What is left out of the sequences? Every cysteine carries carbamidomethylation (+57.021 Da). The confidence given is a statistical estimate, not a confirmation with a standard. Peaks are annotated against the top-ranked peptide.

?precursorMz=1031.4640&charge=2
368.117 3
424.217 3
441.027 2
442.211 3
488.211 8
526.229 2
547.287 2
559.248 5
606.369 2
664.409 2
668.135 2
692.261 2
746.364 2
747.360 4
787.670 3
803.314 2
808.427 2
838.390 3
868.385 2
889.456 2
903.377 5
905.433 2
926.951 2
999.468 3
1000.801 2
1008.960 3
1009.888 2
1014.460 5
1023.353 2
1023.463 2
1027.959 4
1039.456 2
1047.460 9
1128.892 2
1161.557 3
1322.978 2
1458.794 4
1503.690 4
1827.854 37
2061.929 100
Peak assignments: 488.211 (b5), 559.248 (b6), 746.364 (y6), 803.314 (b8), 838.390 (b9-CH4SO), 905.433 (y16-H2O²⁺), 999.468 (parent-CH4SO²⁺), 1047.460 (y8), 1503.690 (y12), 1827.854 (y16), 2061.929 (parent)
Assignment: M[Oxidation]SPGVADEVLDWAEELER (prob. 0.90)
PTMs: oxidation on M1
Formula: C88H136N22O33S
Calculated monoisotopic mass: 2060.9361 Da
Mass error: -11.0 ppm
Bond coverage: 6 of 17
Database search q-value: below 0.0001
Taxon: Bos taurus
Neutral mass: 2060.913 Da

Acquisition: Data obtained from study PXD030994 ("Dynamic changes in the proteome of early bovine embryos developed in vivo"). Material from Bos taurus was analysed. Sample details: strain: Holstein (donor dams); material: pooled embryos; setting: developed in vivo; time: 8-12 cell stage. The protein sample was treated with trypsin for digestion. Instrument for these spectra: timsTOF Pro.